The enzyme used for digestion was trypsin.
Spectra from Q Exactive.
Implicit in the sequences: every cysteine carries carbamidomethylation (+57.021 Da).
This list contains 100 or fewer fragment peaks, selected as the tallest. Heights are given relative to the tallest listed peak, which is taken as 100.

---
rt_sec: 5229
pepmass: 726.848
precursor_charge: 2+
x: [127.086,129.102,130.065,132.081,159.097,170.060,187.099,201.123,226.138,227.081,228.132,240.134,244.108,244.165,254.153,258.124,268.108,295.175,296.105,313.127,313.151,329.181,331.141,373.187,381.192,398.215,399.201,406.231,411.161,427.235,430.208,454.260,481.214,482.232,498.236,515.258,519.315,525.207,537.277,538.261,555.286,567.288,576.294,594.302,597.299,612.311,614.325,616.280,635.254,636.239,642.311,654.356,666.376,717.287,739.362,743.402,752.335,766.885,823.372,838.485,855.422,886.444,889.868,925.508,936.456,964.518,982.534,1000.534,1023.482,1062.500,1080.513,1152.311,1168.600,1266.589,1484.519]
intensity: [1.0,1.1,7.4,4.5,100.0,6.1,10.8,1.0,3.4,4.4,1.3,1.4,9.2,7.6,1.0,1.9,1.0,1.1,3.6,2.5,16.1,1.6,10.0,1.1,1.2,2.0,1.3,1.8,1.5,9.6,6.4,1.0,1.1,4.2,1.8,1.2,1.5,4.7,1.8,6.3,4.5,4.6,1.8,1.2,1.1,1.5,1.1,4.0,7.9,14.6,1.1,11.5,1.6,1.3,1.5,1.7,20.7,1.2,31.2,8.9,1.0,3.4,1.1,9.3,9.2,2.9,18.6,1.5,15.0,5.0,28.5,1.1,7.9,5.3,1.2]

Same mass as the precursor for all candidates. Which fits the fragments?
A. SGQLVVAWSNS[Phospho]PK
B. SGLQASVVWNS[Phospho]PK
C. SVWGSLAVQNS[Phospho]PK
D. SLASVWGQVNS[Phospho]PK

Option: C; peptide: SVWGSLAVQNS[Phospho]PK. Tally of matched b and y ions: 3 for A, 3 for B, 11 for C and 5 for D.

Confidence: 99%
Explained peaks: 244.165 y_2 +PK; 411.161 y_3 +S[Phospho]; 525.207 y_4 +N; 752.335 y_6 +VQ; 823.372 y_7 +A; 936.456 y_8 +L; 1023.482 y_9 +S; 1080.513 y_10 +G; 1266.589 y_11 +W; 373.187 b_3 +SVW; 430.208 b_4 +G; 129.102 y_1-H2O; 555.286 y_5-H3PO4; 635.254 y_5-H2O; 636.239 y_5-NH3; 654.356 y_6-H3PO4; 838.485 y_8-H3PO4; 925.508 y_9-H3PO4; 982.534 y_10-H3PO4; 1062.500 y_10-H2O; 612.311 b_6-H2O; 201.123 internal-SL; 228.132 internal-VQ; 244.108 internal-WG; 329.181 internal-GSLA; 331.141 internal-WGS